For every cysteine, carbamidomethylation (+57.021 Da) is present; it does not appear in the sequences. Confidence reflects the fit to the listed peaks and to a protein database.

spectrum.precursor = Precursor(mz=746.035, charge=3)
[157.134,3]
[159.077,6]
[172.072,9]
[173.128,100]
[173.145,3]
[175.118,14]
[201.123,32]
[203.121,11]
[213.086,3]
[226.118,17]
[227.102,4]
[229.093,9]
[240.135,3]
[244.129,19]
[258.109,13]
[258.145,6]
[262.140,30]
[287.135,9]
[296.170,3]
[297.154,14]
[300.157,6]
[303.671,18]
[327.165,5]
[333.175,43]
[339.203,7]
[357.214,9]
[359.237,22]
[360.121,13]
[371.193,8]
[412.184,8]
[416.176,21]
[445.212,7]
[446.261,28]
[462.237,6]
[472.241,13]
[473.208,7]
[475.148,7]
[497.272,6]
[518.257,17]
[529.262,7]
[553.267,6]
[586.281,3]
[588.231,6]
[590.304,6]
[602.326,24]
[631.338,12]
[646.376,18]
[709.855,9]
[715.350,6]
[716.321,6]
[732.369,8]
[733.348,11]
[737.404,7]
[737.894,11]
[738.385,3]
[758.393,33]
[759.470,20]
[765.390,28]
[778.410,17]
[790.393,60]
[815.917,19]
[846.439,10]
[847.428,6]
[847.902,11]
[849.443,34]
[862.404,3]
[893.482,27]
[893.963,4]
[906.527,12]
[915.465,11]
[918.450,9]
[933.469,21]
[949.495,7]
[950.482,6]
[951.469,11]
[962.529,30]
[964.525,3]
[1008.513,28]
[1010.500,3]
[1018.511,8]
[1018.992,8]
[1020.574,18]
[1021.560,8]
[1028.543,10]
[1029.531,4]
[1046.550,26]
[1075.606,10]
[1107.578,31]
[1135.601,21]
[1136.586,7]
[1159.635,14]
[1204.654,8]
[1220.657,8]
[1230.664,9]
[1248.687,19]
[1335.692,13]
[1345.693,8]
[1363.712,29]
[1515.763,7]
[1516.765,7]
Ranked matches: none found
Precursor neutral mass: 2235.083 Da

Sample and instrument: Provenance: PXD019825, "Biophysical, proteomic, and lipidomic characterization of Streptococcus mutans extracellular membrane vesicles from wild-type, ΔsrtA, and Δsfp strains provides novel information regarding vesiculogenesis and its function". The biological source of the sample is Streptococcus mutans serotype C. The sample: material: cytoplasmic membrane; medium: Terleckyj defined medium; genotype: wild type. For digestion, trypsin was used. The experiment used Q Exactive HF as its mass spectrometer.